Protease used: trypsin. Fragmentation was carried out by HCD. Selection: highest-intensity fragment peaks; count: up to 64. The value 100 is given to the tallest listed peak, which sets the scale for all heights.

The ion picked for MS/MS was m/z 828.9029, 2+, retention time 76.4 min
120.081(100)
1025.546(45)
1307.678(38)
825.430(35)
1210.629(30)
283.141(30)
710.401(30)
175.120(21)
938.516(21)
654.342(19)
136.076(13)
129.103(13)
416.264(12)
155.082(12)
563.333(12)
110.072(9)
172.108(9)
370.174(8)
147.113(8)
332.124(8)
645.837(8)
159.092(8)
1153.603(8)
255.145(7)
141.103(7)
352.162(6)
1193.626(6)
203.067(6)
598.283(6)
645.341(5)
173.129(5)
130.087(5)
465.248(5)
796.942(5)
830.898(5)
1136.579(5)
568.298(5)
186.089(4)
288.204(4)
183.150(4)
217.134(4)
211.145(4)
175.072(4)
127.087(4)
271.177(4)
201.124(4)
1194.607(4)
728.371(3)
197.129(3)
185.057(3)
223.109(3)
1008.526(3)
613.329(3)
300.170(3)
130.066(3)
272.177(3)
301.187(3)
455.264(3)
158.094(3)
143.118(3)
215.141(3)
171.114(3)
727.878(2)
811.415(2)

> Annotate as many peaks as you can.
120.08 = Imm-F, 127.09 = PG-CO internal, 155.08 = PG internal, 158.09 = y1-NH3, 173.13 = SI-CO internal, 175.07 = a2, 175.12 = y1, 185.06 = b2-H2O, 186.09 = GQ internal, 201.12 = SI internal, 203.07 = b2, 271.18 = y2-NH3, 283.14 = PGQ internal, 288.20 = y2, 332.12 = b3-H2O, 370.17 = PGQS internal, 416.26 = y4, 563.33 = y5, 568.30 = y10-H2O 2+, 598.28 = PGQSID internal, 645.34 = y12-H2O 2+, 645.84 = y12-NH3 2+, 654.34 = y12 2+, 710.40 = y6, 727.88 = y13 2+, 825.43 = y7, 938.52 = y8, 1008.53 = y9-NH3, 1025.55 = y9, 1136.58 = y10-NH3, 1153.60 = y10, 1210.63 = y11, 1307.68 = y12

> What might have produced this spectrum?
DSFPGQSIDFFGALR - confident

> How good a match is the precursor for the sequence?
With a calculated m/z of 828.9045, the error comes to -1.9 ppm.